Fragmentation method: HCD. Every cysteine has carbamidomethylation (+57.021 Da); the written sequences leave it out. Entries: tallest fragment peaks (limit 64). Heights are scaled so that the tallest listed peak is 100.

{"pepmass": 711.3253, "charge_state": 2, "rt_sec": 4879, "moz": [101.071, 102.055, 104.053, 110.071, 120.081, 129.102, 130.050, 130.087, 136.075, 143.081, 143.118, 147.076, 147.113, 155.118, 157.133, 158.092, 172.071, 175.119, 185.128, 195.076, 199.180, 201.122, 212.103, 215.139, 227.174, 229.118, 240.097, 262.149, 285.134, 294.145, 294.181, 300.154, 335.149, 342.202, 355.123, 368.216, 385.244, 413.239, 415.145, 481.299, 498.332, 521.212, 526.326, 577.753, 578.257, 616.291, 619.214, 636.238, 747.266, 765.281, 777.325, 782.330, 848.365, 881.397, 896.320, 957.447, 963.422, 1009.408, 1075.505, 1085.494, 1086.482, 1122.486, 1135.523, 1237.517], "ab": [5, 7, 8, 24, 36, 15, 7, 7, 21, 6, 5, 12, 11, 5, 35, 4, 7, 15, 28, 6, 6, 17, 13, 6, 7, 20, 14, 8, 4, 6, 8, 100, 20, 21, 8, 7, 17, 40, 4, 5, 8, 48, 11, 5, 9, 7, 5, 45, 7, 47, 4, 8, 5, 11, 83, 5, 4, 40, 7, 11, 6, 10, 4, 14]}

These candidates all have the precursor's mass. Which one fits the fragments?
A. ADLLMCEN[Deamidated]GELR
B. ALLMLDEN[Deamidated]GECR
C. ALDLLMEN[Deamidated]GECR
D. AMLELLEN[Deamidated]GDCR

C

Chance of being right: 0.99
Assignments:
imm. E: 102.055
imm. M: 104.053
a2: 157.133
y1-NH3: 158.092
y1: 175.119
b2: 185.128
internal LL-CO: 199.180
internal LD-CO: 201.122
internal LL: 227.174
internal LD: 229.118
b3: 300.154
y2: 335.149
internal LDL: 342.202
a4: 385.244
b4: 413.239
y4: 521.212
b5: 526.326
y5-NH3: 619.214
y5: 636.238
y6-H2O: 747.266
y6: 765.281
y7: 896.320
y8: 1009.408
y9: 1122.486
y10: 1237.517